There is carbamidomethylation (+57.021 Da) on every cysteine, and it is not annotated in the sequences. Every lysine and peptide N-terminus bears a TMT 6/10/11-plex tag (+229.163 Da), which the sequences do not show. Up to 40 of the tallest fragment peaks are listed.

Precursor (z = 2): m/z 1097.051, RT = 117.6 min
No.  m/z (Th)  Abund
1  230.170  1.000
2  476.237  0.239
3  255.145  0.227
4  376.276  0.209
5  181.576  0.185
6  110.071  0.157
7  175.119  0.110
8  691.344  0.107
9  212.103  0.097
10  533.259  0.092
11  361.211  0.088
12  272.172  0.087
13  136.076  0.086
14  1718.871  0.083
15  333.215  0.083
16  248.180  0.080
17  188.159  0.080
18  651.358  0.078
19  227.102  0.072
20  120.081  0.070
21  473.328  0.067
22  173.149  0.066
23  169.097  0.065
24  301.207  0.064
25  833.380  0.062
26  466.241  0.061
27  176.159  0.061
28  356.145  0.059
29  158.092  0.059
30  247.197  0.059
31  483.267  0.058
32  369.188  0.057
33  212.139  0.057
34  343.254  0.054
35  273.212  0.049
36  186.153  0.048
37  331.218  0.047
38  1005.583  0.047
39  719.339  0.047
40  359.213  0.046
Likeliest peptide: MDGWGGPEELGLAPAPNPR
Confidence in the match: near certain
Other contenders: none in contention
Chemical formula: C94[13C]4H150N25[15N]O29S; Monoisotopic mass: 2192.0887 Da; Intensity explained: 61%; Bonds covered: 10 of 18; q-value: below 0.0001; Protein match: Protein shisa-7 (Shisa7, Q8C3Q5); Location: 383-401; Species: Mus musculus; Residues the ladder does not order: P7-E9, L10-A13, P14-A15, P16-N17
Interpreted peaks:
158.092 → y1-NH3
175.119 → y1
212.103 → internal-GGP
230.170 → whole tag
255.145 → y2-NH3
272.172 → y2
333.215 → a1
356.145 → internal-PEE
361.211 → b1
369.188 → y3-NH3
466.241 → y4-NH3
476.237 → b2
483.267 → y4
533.259 → b3
651.358 → y6
691.344 → a4
719.339 → b4
833.380 → b6
1005.583 → y10

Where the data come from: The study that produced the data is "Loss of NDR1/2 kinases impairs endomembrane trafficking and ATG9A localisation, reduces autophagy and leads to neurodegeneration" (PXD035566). The sample under study is from Mus musculus. Recorded for this sample: strain: C57BL/6J background; material: hippocampus; time: postnatal day 20; extract: total proteome (phospho-enrichment flow-through), high-pH reversed-phase fraction; tmt mix: 5 control and 5 Ndr1/2 double knockout hippocampi; fraction: high-pH fraction 4. The proteins underwent trypsin digestion. Spectra from Orbitrap Eclipse, fragmentation method HCD.